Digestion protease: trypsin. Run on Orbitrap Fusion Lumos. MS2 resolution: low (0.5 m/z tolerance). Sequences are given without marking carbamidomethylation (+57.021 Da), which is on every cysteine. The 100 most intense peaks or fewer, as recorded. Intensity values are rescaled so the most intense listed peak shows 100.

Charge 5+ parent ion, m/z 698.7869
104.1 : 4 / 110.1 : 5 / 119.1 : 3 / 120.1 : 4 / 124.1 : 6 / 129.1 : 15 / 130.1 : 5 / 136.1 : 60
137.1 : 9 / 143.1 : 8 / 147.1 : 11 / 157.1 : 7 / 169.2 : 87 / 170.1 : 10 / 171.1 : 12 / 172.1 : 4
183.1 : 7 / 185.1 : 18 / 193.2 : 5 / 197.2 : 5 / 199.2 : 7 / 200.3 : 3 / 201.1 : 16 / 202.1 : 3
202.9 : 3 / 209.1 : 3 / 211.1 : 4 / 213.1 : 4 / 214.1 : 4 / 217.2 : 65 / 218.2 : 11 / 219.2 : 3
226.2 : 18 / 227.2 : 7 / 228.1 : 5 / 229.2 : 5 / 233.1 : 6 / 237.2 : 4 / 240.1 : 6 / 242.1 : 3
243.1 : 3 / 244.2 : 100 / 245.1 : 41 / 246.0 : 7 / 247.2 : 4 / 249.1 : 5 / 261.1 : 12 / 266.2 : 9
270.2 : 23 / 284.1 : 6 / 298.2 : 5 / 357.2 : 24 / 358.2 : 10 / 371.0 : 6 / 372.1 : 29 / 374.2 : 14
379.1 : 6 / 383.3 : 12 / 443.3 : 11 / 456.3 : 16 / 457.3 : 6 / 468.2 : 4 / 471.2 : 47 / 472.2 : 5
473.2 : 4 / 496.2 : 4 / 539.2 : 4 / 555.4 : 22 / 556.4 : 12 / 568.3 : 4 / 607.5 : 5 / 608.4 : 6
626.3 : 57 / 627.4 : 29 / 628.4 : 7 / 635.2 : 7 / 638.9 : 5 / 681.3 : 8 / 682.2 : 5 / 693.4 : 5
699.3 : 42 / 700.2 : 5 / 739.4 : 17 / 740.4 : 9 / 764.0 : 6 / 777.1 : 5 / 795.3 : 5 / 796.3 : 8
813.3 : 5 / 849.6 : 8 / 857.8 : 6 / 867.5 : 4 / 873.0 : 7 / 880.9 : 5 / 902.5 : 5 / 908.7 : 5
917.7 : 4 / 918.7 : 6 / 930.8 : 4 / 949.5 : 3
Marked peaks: 147.1: y1+ +K; 244.2: y2+ +P; 357.2: y3+ +L; 456.3: y4+ +V; 555.4: y5+ +V; 626.3: y6+ +A; 902.5: y8+ +YI; 374.2: b3+ +LME; 129.1: y1-H2O+; 226.2: y2-H2O+; 608.4: y6-H2O+; 813.3: b7-NH3+; 217.2: a2+; 104.1: immonium M; 110.1: immonium H; 136.1: immonium Y; 457.3: y4+ M+1; 627.4: y6+ M+1
Best match: LMEVNENILHKPSILQEKPSTEGYIAVVLPK
Confidence: 0.90
Alternative assignments: none in contention
Mods: none; Molecular formula: C158H261N39O47S; Theoretical neutral mass: 3488.8953 Da; Precursor error: +0.8 ppm; Share of listed intensity explained: 38%; Cleavages seen: 8 of 30; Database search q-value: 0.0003; Stretches of unproven order: L1-E3, V4-G23, Y24-I25